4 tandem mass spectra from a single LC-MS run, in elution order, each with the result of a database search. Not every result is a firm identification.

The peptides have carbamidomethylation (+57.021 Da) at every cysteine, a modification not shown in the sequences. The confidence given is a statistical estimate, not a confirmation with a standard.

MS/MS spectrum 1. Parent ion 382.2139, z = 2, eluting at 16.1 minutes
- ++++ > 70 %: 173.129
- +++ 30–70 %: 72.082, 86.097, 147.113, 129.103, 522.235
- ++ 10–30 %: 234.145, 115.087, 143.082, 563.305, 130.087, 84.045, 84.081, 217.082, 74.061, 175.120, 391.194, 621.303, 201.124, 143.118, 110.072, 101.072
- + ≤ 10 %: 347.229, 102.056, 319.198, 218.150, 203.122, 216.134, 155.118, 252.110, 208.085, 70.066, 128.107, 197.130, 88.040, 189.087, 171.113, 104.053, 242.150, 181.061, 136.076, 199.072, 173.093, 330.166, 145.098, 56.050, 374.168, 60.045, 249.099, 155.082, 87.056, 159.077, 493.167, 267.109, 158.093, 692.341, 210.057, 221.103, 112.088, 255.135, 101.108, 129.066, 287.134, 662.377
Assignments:
60.045  Imm-S
72.082  Imm-V
74.061  a1
84.045  Imm-E-H2O
84.081  Imm-K-NH3
86.097  Imm-L/I
101.108  Imm-K
102.056  Imm-E
129.103  y1-H2O
130.087  y1-NH3
147.113  y1
173.129  a2
189.087  int. SE-CO
199.072  int. SE-H2O
201.124  b2
216.134  y2-H2O
217.082  int. SE
234.145  y2
330.166  int. SEI
347.229  y3
563.305  y5
662.377  y6
Candidates:
1. TVSEISK (80%)

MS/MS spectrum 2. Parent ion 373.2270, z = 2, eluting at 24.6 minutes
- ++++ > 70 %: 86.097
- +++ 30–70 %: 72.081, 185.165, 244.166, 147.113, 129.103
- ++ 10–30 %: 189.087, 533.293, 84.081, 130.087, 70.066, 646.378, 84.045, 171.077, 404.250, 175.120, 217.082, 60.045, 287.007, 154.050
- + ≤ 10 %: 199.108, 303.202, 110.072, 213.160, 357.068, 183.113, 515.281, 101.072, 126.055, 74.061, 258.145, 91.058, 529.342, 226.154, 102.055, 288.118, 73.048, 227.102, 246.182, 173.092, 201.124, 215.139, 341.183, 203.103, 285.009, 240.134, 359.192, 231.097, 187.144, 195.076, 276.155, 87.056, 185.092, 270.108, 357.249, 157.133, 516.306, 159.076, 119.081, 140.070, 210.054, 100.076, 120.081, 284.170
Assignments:
72.081  Imm-V
74.061  Imm-T
84.045  Imm-E-H2O
84.081  Imm-K-NH3
86.097  Imm-L/I
102.055  Imm-E
129.103  y1-H2O
130.087  y1-NH3
147.113  y1
159.076  int. TG
185.165  a2
203.103  int. ET-CO
213.160  b2
231.097  int. ET
246.182  y2
258.145  y5-H2O++
270.108  int. ETG-H2O
288.118  int. ETG
303.202  y3
404.250  y4
515.281  y5-H2O
533.293  y5
646.378  y6
Candidates:
1. VIETGVK (95%)

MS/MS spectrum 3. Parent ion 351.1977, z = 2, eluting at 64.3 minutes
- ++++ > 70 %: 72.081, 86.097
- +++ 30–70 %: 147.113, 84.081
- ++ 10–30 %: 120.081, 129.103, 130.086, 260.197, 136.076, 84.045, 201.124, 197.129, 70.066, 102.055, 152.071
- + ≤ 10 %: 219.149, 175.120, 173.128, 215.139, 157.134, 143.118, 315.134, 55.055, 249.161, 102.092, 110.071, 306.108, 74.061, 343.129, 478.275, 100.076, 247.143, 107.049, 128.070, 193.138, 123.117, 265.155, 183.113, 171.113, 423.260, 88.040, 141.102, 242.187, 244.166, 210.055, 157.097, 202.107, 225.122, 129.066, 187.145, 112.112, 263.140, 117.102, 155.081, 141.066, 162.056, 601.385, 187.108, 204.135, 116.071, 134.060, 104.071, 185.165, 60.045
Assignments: none made
Candidates: unknown

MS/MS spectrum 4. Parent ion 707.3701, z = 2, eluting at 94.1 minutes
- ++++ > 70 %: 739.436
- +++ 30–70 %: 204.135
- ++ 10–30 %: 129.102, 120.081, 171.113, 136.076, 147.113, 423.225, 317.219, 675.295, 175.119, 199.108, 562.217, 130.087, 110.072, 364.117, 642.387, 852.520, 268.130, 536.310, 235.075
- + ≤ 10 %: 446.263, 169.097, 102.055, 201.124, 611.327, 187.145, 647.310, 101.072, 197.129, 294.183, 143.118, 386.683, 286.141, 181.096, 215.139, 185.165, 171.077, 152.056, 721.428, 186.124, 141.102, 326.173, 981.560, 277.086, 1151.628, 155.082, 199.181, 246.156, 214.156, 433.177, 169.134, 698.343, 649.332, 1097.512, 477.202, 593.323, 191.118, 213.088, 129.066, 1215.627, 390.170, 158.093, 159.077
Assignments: none made
Candidates: none found

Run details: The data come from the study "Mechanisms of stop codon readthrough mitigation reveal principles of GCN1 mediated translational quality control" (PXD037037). Organisms in this study: Caenorhabditis elegans and Homo sapiens. The digest was prepared with trypsin. The measurements used Q Exactive HF as the mass spectrometer and HCD for fragmentation.